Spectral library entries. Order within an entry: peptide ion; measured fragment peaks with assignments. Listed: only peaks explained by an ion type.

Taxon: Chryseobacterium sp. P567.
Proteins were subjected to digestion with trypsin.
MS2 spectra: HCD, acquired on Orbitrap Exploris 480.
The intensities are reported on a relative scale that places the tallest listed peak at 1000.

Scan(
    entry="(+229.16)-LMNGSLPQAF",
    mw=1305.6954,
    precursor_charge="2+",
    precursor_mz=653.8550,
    moz=np.array([120.081,166.086,198.124,200.103,226.119,230.170,237.123,297.156,315.259,343.254,347.172,365.182,445.208,462.235,474.295,588.337,617.364,645.359,704.396,714.380,732.391,817.479,827.464,828.455,845.474,1042.590,1070.584]),
    abundance=np.array([129,208,152,30,790,95,80,249,45,115,41,24,91,148,95,78,15,173,277,256,1000,322,129,39,701,25,40]),
    annotation=["imm F","y1","internal PQ-CO","internal QA","internal PQ","cleaved tag","y2","internal PQA","a1","b1","y3-H2O","y3","y4-NH3","y4","b2","b3","a4","b4","a5","b5-H2O","b5","a6","b6-H2O","b6-NH3","b6","a8","b8"]
)
Probability correct: 99%

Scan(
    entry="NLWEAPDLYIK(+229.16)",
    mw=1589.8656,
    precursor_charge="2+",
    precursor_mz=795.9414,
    moz=np.array([136.076,159.092,200.139,228.134,230.170,284.124,326.171,376.276,387.166,397.186,414.214,489.236,489.360,543.256,652.423,765.508,880.531,881.537,977.586,1048.623,1177.666]),
    abundance=np.array([154,1000,634,340,614,65,147,738,122,60,309,66,426,90,304,238,66,67,612,127,75]),
    annotation=["imm Y","imm W","a2","b2","cleaved tag","internal APD","internal PDL","y1","internal WEA","b3-NH3","b3","internal PDLY","y2","b4","y3","y4","y5","y5 13C","y6","y7","y8"]
)
Probability correct: 99%

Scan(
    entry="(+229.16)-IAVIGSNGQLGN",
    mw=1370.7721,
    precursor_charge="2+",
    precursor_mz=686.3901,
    moz=np.array([133.061,143.118,145.061,171.113,172.072,173.056,186.087,190.082,230.170,241.093,259.103,285.155,303.166,315.259,316.125,343.254,414.291,485.364,513.360,626.443,683.465,742.501,752.486,770.496,884.539,941.560,1041.625,1052.592,1069.619]),
    abundance=np.array([372,51,70,102,87,165,112,253,490,46,116,81,120,108,145,204,375,81,1000,830,511,56,104,269,154,239,115,86,301]),
    annotation=["y1","internal AV-CO","internal GS","internal AV","y2-H2O","y2-NH3","internal GQ","y2","cleaved tag","internal GSN-H2O","internal GSN","y3-H2O","y3","a1","internal GSNG","b1","b2","a3","b3","b4","b5","a6","b6-H2O","b6","b7","b8","a9","b9-NH3","b9"]
)
Probability correct: 99%

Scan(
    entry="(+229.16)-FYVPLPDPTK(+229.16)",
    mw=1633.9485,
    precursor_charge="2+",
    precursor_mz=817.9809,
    moz=np.array([136.076,183.149,211.144,213.087,230.170,349.244,376.276,377.239,393.731,423.224,477.323,512.305,540.302,556.366,574.376,611.375,639.370,689.404,736.424,768.447,786.455,808.975,821.511,849.505,899.540,996.592,1061.586,1095.661,1258.727]),
    abundance=np.array([20,34,34,21,271,79,140,270,12,20,33,110,594,22,1000,149,546,24,28,10,294,12,30,106,39,330,130,39,21]),
    annotation=["imm Y","internal PL-CO","internal PL","internal PD","cleaved tag","a1","y1","b1","y5(2+)","internal PLPD","y2","a2","b2","y3-H2O","y3","a3","b3","y4","b4","y5-H2O","y5","parent-H2O(2+)","a5","b5","y6","y7","b7","y8","y9"]
)
Probability correct: 99%